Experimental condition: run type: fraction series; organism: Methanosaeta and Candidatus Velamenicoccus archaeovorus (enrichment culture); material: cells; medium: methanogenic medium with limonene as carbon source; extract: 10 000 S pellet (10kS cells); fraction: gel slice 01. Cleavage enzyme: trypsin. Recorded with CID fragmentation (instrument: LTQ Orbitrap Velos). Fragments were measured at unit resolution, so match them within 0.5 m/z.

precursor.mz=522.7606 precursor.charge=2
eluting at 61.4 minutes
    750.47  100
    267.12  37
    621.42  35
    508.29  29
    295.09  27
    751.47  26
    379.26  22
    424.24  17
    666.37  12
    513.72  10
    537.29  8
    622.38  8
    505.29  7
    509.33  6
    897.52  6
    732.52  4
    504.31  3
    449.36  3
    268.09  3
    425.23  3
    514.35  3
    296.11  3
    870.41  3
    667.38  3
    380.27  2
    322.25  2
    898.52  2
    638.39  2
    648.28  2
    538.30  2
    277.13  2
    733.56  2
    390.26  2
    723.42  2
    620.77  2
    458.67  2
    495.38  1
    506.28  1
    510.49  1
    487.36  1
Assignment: FFELEGFR - very high
PTMs: none
Formula: C51H69N11O13
Error: -0.9 ppm
Explained intensity: 91%
Backbone bonds with an ion: 7 of 7
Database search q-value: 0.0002
Precursor neutral mass: 1043.507 Da
Residues whose order the peaks leave open: none
Assigned peaks:
* 267.12 = a2
* 277.13 = b2-H2O
* 295.09 = b2
* 322.25 = y2
* 379.26 = y3
* 380.27 = y3 isotope
* 424.24 = b3
* 425.23 = b3 isotope
* 449.36 = y7++
* 508.29 = y4
* 513.72 = precursor-H2O++
* 537.29 = b4
* 538.30 = b4 isotope
* 621.42 = y5
* 622.38 = y5 isotope
* 638.39 = a5
* 666.37 = b5
* 667.38 = b5 isotope
* 723.42 = b6
* 732.52 = y6-H2O
* 733.56 = y6-H2O isotope
* 750.47 = y6
* 751.47 = y6 isotope
* 870.41 = b7
* 897.52 = y7
* 898.52 = y7 isotope